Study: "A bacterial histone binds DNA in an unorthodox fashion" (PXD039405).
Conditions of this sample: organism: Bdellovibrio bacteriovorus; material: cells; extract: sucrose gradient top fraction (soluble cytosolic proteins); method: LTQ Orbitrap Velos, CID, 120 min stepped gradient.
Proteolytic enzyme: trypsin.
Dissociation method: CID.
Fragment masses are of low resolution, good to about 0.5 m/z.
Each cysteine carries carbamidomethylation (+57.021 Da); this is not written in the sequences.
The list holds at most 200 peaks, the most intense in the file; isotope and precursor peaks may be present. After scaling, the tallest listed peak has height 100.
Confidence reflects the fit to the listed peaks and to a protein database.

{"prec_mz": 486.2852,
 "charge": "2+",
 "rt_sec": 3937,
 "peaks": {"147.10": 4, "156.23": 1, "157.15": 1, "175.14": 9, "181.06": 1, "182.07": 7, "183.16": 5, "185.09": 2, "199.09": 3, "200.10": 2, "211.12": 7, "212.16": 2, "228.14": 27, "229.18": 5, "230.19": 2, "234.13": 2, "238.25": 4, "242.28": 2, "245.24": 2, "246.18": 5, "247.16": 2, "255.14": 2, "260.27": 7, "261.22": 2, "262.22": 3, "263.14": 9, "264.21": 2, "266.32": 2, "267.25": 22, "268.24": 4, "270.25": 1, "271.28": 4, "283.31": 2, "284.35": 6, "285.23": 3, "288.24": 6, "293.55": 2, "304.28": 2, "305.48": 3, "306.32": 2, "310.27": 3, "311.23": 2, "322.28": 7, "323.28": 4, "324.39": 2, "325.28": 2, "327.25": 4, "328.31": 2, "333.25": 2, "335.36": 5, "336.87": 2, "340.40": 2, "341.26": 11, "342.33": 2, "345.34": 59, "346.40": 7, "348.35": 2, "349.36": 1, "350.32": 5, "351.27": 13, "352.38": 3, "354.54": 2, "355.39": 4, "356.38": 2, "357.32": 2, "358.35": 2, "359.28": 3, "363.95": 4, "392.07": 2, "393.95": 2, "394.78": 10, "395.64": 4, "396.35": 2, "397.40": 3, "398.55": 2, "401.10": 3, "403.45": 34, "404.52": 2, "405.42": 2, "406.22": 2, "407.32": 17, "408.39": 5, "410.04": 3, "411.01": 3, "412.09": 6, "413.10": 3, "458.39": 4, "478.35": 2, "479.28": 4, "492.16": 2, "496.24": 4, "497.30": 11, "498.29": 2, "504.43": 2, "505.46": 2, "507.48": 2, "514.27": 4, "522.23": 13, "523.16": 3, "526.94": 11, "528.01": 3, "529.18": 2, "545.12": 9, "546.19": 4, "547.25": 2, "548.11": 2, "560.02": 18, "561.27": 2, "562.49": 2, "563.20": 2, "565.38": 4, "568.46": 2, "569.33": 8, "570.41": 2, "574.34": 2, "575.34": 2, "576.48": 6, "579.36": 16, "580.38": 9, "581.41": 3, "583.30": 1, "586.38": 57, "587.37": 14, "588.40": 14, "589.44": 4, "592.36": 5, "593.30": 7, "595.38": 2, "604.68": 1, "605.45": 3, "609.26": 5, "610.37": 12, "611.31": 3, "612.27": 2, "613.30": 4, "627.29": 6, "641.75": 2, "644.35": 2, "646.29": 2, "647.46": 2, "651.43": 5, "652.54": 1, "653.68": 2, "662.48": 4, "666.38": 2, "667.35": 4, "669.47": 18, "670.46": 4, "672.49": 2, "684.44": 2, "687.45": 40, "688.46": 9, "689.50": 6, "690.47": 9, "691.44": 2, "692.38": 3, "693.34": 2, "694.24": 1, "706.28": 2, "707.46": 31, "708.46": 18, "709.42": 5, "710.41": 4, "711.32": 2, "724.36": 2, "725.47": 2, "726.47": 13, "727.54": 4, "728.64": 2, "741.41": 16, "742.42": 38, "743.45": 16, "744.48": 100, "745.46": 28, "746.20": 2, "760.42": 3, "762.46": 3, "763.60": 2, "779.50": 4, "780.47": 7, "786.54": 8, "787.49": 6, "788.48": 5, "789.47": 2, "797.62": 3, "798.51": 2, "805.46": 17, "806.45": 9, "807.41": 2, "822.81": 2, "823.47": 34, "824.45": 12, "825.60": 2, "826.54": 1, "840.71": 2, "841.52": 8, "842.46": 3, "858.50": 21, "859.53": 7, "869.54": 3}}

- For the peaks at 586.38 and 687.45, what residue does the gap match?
  Difference 101.07, in line with threonine (T) (residue mass 101.05).

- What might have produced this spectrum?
  INGTQLGLR (confidence 99%)

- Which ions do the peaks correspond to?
  y1 (175.14) | b2-NH3 (211.12) | b2 (228.14) | b3-H2O (267.25) | y2 (288.24) | y3 (345.34) | b5-H2O (496.24) | b5-NH3 (497.30) | b5-NH3 M+1 (498.29) | b5 (514.27) | y5 (586.38) | y5 M+1 (587.37) | b6-NH3 (610.37) | b6-NH3 M+1 (611.31) | b6 (627.29) | b7-NH3 (667.35) | y6-H2O (669.47) | y6 (687.45) | y6 M+1 (688.46) | y7-H2O (726.47) | y7-H2O M+1 (727.54) | y7 (744.48) | y7 M+1 (745.46) | b8-H2O (779.50) | b8-NH3 (780.47) | y8 (858.50) | y8 M+1 (859.53)

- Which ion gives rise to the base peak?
  The peak at m/z 744.48 comes from y7, that is, the last 7 residues (GTQLGLR), charge 1+.

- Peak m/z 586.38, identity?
  mz=586.38; ion=y5; description=the last 5 residues (QLGLR), charge 1+